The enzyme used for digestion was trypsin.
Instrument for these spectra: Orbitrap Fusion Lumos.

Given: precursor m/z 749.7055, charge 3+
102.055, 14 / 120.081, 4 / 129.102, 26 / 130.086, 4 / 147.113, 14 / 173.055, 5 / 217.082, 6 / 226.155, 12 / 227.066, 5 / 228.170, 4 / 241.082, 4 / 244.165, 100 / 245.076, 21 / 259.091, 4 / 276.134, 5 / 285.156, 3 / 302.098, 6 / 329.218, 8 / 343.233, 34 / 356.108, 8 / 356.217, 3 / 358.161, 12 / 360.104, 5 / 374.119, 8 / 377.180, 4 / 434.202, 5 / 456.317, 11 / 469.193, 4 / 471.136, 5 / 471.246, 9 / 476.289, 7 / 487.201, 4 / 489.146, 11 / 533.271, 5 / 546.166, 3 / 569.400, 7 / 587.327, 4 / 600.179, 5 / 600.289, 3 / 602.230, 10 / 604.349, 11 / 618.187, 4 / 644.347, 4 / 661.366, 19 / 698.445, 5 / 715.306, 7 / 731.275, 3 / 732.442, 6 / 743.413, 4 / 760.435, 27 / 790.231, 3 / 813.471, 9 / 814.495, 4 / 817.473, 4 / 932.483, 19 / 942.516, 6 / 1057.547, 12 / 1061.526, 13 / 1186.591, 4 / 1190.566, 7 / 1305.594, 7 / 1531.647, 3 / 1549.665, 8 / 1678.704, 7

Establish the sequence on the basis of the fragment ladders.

At charge 3+, a precursor m/z of 749.7055 gives a neutral mass of 2246.095 Da.

Start at 19.018 (water plus a proton) and follow the y series from the C-terminus:
y1 147.113: +128.095 = K
y2 244.165: +97.052 = P
y3 343.233: +99.068 = V
y4 456.317: +113.084 = L/I
y5 569.400: +113.083 = L/I
y6 698.445: +129.045 = E
y7 813.471: +115.026 = D
y8 942.516: +129.045 = E
y9 1057.547: +115.031 = D
y10 1186.591: +129.044 = E
Subtracting the last y ion from MH+: 1060.51 = an open gap

b series, read from the N-terminus, beginning at a proton (1.007):
b2 228.170: +227.163 = possibly K + V (order not shown)
b3 329.218: +101.048 = T
b4 476.289: +147.071 = F
b5 604.349: +128.060 = Q
b6 661.366: +57.017 = G
b7 760.435: +99.069 = V
b9 932.483: +172.048 = possibly D + G (order not shown)
b10 1061.526: +129.043 = E
b11 1190.566: +129.040 = E
b12 1305.594: +115.028 = D
b14 1549.665: +244.071 = possibly D + E, or M(+15.99) + P (order not shown)
b15 1678.704: +129.039 = E

So far the sequence reads <227.163>TFQGV<172.048>EEDEDELLVPK, with masses in place of the unread parts. Each L may be isoleucine.

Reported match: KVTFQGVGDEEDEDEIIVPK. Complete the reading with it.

227.163 = KV (calculated 227.163)
172.048 = GD (calculated 172.048)
Its calculated mass is 2246.095 Da, and the precursor gives 2246.095.

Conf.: 99%
Peak labels:
147.113  y1+
244.165  y2+
343.233  y3+
456.317  y4+
569.400  y5+
698.445  y6+
813.471  y7+
942.516  y8+
1057.547  y9+
1186.591  y10+
228.170  b2+
329.218  b3+
476.289  b4+
604.349  b5+
661.366  b6+
760.435  b7+
932.483  b9+
1061.526  b10+
1190.566  b11+
1305.594  b12+
1549.665  b14+
1678.704  b15+
129.102  y1-H2O+
130.086  y1-NH3+
226.155  y2-H2O+
743.413  b7-NH3+
1531.647  b14-H2O+
732.442  a7+
173.055  int GD
217.082  int DE-CO
227.066  int DE-H2O
241.082  int EE-H2O
245.076  int DE
259.091  int EE
276.134  int FQ
285.156  int QGV
302.098  int GDE
356.108  int DEE-H2O
356.217  int EII
358.161  int DEI
360.104  int DED
374.119  int DEE
377.180  int TFQ
434.202  int TFQG
471.246  int DEII
487.201  int EDEI
489.146  int DEED
102.055  imm(E)
120.081  imm(F)